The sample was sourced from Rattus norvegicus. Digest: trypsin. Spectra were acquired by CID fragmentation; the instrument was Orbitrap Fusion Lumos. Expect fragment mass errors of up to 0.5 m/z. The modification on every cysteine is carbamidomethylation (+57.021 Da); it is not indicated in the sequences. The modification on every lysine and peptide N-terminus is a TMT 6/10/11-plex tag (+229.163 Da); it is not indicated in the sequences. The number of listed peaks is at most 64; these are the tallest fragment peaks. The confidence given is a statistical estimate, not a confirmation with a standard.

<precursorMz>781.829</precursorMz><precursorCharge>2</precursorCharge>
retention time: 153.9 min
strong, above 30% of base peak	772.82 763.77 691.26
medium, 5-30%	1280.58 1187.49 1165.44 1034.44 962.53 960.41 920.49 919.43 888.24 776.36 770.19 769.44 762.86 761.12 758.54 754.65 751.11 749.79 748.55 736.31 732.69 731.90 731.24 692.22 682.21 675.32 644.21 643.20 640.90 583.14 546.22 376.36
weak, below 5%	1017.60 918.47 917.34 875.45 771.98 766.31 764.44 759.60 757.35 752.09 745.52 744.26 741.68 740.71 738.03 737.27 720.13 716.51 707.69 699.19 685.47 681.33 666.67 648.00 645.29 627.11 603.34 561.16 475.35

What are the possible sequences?
#1 VTMNDEDMDTY, probability 99%

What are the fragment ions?
b4 675.32; prec-H2O++ 772.82; y7 888.24; b6 919.43; b6 iso1 920.49; b7 1034.44; b8 1165.44; b9 1280.58

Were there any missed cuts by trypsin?
The peptide contains none.

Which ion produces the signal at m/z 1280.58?
Identity of m/z 1280.58: b9 - the first 9 residues (VTMNDEDMD), charge 1+.